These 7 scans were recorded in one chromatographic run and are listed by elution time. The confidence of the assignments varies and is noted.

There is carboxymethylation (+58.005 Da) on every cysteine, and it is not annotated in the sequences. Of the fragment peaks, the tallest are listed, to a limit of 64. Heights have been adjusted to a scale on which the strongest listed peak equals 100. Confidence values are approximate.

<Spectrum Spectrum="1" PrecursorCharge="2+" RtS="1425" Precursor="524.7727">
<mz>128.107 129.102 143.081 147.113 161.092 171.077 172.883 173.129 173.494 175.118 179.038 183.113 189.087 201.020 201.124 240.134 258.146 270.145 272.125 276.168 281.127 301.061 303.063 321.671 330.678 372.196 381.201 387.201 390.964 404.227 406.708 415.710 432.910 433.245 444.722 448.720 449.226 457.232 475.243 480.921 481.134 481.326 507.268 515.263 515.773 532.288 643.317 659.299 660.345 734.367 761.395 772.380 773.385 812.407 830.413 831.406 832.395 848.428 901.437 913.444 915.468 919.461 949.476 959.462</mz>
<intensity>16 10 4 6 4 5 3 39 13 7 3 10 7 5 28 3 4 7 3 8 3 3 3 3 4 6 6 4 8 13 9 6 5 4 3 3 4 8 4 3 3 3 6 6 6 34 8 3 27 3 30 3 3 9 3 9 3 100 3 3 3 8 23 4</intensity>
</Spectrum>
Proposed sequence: VTSTQQQTR (very high)
Elemental formula: C41H73N15O17; Calculated monoisotopic mass: 1047.5309 Da; Cleavages seen: 8 of 8; Measured neutral mass: 1047.531 Da
What each peak is:
175.118,y1
276.168,y2
404.227,y3
532.288,y4
660.345,y5
330.678,y5++
761.395,y6
381.201,y6++
848.428,y7
949.476,y8
475.243,y8++
201.124,b2
773.385,b7
387.201,y3-NH3
515.263,y4-NH3
643.317,y5-NH3
321.671,y5-H2O++
372.196,y6-H2O++
830.413,y7-H2O
831.406,y7-NH3
415.710,y7-H2O++
183.113,b2-H2O
270.145,b3-H2O
173.129,a2
515.773,precursor-H2O++
161.092,TS-CO internal
171.077,TS-H2O internal
189.087,TS internal

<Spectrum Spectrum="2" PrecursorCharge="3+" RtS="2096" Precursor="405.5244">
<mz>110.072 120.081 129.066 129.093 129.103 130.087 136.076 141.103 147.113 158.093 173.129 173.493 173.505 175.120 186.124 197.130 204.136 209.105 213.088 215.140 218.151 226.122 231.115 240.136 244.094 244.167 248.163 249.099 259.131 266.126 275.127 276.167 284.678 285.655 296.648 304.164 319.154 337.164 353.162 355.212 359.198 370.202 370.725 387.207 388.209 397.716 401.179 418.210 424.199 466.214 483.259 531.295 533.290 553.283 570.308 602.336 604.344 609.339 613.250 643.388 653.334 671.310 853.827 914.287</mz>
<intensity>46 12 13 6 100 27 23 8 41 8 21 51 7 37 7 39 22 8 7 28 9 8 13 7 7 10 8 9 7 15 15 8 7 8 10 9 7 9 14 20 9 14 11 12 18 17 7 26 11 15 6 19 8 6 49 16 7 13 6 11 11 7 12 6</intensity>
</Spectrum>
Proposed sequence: HQAEM[+15.9949]ALNER (very high)
Elemental formula: C48H79N17O18S; Calculated monoisotopic mass: 1213.5510 Da; Cleavages seen: 7 of 9; Measured neutral mass: 1213.551 Da
What each peak is:
175.120,y1
304.164,y2
418.210,y3
531.295,y4
602.336,y5
266.126,b2
337.164,b3
613.250,b5
158.093,y1-NH3
401.179,y3-NH3
466.214,y8-H2O++
249.099,b2-NH3
319.154,b3-H2O
110.072,immonium H

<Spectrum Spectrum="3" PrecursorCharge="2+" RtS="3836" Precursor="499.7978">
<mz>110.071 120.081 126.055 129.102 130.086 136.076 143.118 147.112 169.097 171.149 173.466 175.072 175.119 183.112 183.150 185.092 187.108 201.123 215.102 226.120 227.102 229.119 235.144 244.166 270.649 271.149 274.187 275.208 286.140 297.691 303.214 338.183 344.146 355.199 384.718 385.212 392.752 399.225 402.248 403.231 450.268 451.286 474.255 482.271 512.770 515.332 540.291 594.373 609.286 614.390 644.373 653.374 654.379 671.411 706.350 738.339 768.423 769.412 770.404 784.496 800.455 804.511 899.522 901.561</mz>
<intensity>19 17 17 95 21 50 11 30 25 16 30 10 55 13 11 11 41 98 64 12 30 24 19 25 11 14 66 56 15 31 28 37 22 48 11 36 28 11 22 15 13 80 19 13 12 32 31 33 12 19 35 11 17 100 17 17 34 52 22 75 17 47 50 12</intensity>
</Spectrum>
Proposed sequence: VDLGLPEKK (very high)
Elemental formula: C45H79N11O14; Calculated monoisotopic mass: 997.5808 Da; Cleavages seen: 6 of 8; Measured neutral mass: 997.581 Da
What each peak is:
147.112,y1
275.208,y2
614.390,y5
671.411,y6
784.496,y7
392.752,y7++
899.522,y8
450.268,y8++
215.102,b2
385.212,b4
129.102,y1-H2O
130.086,y1-NH3
654.379,y6-NH3
187.108,a2
286.140,DLG internal
355.199,PEK internal
399.225,DLGL internal
Likely interfering peptide: DIDIHEVR, 2+, precursor 498.76. Ions: y1 175.119, b2 229.119, y2 274.187, b3 344.146, y3 403.231, y4 540.291, y5 653.374

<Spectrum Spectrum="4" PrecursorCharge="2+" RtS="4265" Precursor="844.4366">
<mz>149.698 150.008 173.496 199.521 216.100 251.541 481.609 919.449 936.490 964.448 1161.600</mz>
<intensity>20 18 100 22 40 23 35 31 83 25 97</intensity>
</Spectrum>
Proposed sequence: TNPTIGPAPPPQGPTDK (low)
Measured neutral mass: 1686.859 Da
What each peak is:
936.490,y9
1161.600,y12
216.100,b2
919.449,y9-NH3

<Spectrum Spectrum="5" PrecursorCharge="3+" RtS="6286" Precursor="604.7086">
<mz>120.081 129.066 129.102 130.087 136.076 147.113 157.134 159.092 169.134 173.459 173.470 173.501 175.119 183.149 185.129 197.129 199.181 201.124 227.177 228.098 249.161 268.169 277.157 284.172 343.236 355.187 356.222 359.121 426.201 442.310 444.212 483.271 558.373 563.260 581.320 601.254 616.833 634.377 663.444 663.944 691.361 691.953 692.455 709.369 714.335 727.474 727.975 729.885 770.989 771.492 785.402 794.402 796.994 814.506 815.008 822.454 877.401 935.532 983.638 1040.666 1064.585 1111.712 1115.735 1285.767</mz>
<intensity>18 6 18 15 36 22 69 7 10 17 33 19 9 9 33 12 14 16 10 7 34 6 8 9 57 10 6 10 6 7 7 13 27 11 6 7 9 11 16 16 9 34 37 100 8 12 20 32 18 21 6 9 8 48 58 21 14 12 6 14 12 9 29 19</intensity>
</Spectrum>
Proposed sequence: ALSSAGPIPIRPPIVPVK (very high)
Elemental formula: C85H146N22O21; Calculated monoisotopic mass: 1811.1033 Da; Cleavages seen: 9 of 17; Measured neutral mass: 1811.104 Da
What each peak is:
147.113,y1
343.236,y3
442.310,y4
1115.735,y10
558.373,y10++
663.444,y12++
691.953,y13++
727.474,y14++
770.989,y15++
814.506,y16++
185.129,b2
129.102,y1-H2O
130.087,y1-NH3
157.134,a2
268.169,GPI internal
663.944,y12++ isotope
692.455,y13++ isotope
727.975,y14++ isotope
771.492,y15++ isotope
815.008,y16++ isotope

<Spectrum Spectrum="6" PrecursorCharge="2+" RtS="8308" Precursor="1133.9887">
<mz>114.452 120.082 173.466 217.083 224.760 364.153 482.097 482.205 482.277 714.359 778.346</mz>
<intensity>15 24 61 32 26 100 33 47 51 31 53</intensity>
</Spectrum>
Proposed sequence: SEFLLTDYFEEDPNSAM[+15.9949]DK (low)
Measured neutral mass: 2265.963 Da
What each peak is:
778.346,y7
217.083,b2
364.153,b3
120.082,immonium F

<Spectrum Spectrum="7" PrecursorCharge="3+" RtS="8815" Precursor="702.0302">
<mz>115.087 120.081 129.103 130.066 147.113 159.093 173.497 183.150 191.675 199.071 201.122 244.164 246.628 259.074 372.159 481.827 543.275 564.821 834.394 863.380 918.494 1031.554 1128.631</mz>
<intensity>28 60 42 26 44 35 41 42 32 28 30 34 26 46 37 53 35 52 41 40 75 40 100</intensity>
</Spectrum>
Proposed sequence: AAPCIYWLPLTDSQIVQK (high)
Elemental formula: C97H150N22O28S; Calculated monoisotopic mass: 2103.0711 Da; Cleavages seen: 5 of 17; Measured neutral mass: 2103.069 Da
What each peak is:
147.113,y1
244.164,y4++
918.494,y8
1128.631,y10
564.821,y10++
863.380,b7
129.103,y1-H2O
115.087,a2
259.074,PC internal
372.159,PCI internal
834.394,PCIYWL internal
159.093,immonium W

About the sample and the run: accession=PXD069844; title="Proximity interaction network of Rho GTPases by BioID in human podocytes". In terms of species, the sample is from Homo sapiens. Recorded for this sample: material: immortalized podocytes, streptavidin pulldown; treatment: BioID bait Rac1; genotype: wild type. Enzymatic digestion was performed using trypsin. The peptides were measured on Orbitrap Fusion.